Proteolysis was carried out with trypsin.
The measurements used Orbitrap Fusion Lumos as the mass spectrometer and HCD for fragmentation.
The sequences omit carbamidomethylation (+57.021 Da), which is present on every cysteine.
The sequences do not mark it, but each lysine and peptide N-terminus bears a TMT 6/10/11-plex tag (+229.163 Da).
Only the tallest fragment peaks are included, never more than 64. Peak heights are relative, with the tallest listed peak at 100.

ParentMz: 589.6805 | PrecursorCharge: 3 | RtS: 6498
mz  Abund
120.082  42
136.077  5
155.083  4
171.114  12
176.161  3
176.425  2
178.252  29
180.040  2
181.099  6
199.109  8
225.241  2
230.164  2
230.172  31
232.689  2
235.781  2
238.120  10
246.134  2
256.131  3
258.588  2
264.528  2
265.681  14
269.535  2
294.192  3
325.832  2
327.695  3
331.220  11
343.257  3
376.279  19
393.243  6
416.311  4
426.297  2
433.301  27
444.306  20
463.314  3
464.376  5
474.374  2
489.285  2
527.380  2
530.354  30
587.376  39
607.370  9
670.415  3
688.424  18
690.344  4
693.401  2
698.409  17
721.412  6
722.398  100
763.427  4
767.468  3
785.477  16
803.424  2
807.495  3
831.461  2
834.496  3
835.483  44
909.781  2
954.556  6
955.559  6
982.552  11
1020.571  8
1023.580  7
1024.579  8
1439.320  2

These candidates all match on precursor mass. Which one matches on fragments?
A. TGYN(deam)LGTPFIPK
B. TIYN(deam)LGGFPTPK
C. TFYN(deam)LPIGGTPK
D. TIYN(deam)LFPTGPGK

Pick D, TIYN(deam)LFPTGPGK. b and y ions with a match: 2 for A, 6 for B, 3 for C and 15 for D.

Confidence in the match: 0.99
Marked peaks:
120.082 imm(F)
136.077 imm(Y)
155.083 internal GP
171.114 internal PT-CO
181.099 internal PT-H2O
199.109 internal PT
230.172 intact tag
238.120 internal PTG-H2O
256.131 internal PTG
265.681 y3 2+
294.192 y4 2+
331.220 b1
376.279 y1
393.243 y6 2+
416.311 a2
426.297 b2-H2O
433.301 y2
444.306 b2
530.354 y3
587.376 y4
607.370 b3
670.415 y5-H2O
688.424 y5
722.398 b4
767.468 y6-H2O
785.477 y6
835.483 b5
954.556 a6
955.559 a6 iso1
982.552 b6